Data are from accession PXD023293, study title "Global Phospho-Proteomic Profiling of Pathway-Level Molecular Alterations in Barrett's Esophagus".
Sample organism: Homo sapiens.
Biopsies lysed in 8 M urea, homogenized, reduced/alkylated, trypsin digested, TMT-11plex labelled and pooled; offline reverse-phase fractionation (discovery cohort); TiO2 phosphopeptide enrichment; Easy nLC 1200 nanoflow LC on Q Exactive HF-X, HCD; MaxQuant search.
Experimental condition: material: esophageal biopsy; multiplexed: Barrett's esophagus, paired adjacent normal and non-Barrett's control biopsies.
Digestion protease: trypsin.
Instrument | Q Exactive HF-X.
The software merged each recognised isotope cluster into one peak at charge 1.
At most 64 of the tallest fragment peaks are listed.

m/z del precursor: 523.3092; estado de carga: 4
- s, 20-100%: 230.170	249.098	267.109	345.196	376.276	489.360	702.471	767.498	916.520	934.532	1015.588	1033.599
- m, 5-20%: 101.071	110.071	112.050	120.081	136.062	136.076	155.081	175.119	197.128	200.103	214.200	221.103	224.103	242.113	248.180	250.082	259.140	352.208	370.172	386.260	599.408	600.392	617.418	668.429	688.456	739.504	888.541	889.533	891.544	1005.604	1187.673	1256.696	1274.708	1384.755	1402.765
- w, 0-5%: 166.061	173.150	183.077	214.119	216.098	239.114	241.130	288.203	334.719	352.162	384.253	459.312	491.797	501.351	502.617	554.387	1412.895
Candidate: EHPK(tmt)VNVPGSQAQLK(tmt)
Confidence in the match: 0.99
PTMs: a TMT 6/10/11-plex tag on K4 and a TMT 6/10/11-plex tag on K15
Chemical formula: C87[13C]8H158N24[15N]2O26
Bonds covered: 9 of 14
Source protein: Nucleobindin-1 (NUCB1, Q02818)
Residues: 215-229
Organism: Homo sapiens
Annotated peaks:
376.276: y1
489.360: y2
1033.599: b7
230.170: tag ion
267.109: b2
1015.588: b7-H2O
249.098: b2-H2O
916.520: b6-H2O
934.532: b6
767.498: PK(tmt)VNV internal
101.071: imm Q
600.392: y3-NH3
617.418: y3
668.429: PK(tmt)VN internal
110.071: imm H
1005.604: a7
688.456: y4
155.081: PG internal
352.208: b4-H2O++
370.172: PGSQ internal
599.408: y3-H2O
1187.673: b9
1402.765: b11
197.128: VP internal
224.103: PGS-H2O internal
1274.708: b10
1256.696: b10-H2O
1384.755: b11-H2O
242.113: PGS internal
200.103: QA internal
554.387: PK(tmt)V internal
216.098: SQ internal
214.119: VN internal
239.114: a2